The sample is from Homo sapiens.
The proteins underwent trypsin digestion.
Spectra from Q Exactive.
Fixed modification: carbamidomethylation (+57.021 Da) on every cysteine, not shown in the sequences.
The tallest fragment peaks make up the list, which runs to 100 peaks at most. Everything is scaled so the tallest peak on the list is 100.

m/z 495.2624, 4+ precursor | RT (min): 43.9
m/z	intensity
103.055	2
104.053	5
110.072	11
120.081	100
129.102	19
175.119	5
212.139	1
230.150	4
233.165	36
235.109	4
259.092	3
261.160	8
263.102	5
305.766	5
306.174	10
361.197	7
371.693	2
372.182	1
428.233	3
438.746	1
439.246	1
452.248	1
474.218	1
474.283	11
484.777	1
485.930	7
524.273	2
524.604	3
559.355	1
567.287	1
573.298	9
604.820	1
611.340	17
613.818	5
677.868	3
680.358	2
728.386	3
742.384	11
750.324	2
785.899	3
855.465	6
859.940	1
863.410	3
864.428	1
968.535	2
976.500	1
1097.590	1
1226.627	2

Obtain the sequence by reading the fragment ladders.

Precursor (4+) at m/z 495.2624: neutral mass 1977.020 Da.

y ions read from the C-terminal end; the starting point is water plus a proton (19.018):
y1 175.119: +156.101 = R
y2 361.197: +186.078 = W
y3 474.283: +113.086 = L/I
y4 611.340: +137.057 = H
y5 742.384: +131.044 = M
y6 855.465: +113.081 = L/I
y7 968.535: +113.070 = L/I
y8 1097.590: +129.055 = E
y9 1226.627: +129.037 = E
From the last y ion up to MH+: 751.40 = an unassigned stretch

What the steps support is <751.40>EELLMHLWR; they leave the rest open. L = Leu or Ile.

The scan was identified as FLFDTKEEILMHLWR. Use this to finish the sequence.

FLFDTK accounts for the 751.40 gap (calc. 751.390).
Its calculated mass is 1977.018 Da, and the precursor gives 1977.020.

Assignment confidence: confident, 99%
Fragment matches: 104.053 -> imm(M), 110.072 -> imm(H), 120.081 -> imm(F), 175.119 -> y1, 212.139 -> internal TK-18, 230.150 -> internal TK, 233.165 -> a2, 235.109 -> internal FD-28, 259.092 -> internal EE, 261.160 -> b2, 263.102 -> internal FD, 306.174 -> y4^2, 361.197 -> y2, 371.693 -> y5^2, 428.233 -> y6^2, 452.248 -> y10^3, 474.218 -> internal DTKE, 474.283 -> y3, 484.777 -> y7^2, 485.930 -> y11^3, 524.273 -> y12^3, 524.604 -> y12^3 M+1, 573.298 -> y13^3, 604.820 -> y9-18^2, 611.340 -> y4, 613.818 -> y9^2, 677.868 -> y10^2, 728.386 -> y11^2, 742.384 -> y5, 785.899 -> y12^2, 855.465 -> y6, 968.535 -> y7, 1097.590 -> y8, 1226.627 -> y9